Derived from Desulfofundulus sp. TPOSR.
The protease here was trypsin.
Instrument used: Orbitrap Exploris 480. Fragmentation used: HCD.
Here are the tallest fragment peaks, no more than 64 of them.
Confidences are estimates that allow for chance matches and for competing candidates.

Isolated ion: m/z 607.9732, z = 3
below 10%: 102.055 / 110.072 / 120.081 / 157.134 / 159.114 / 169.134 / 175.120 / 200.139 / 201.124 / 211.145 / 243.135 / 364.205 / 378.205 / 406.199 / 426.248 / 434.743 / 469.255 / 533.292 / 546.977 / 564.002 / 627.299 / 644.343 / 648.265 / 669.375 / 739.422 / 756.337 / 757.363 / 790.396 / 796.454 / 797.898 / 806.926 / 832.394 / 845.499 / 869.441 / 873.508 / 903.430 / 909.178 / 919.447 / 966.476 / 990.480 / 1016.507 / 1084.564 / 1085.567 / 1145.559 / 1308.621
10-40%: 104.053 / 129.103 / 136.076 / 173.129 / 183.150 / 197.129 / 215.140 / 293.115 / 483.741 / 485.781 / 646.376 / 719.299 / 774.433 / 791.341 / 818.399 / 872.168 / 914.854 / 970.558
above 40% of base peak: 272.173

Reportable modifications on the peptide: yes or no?
No reportable modification.

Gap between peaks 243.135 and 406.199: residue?
Measured gap 163.064 versus residue mass 163.063: a match to tyrosine (Y).

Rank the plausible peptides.
EIYELAIAKGMESDPR (prob. 99%)

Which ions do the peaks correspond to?
102.055 a1, 104.053 imm. M, 136.076 imm. Y, 175.120 y1, 215.140 a2, 243.135 b2, 272.173 y2, 378.205 a3, 406.199 b3, 644.343 y12++, 790.396 y14++, 791.341 y7, 919.447 y8, 990.480 y9

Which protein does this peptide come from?
Putative GTP cyclohydrolase 1 type 2, NIF3 family (SAMN02745219_01371, A0A1M6F5F7, Desulfofundulus thermosubterraneus), residues 5 to 20.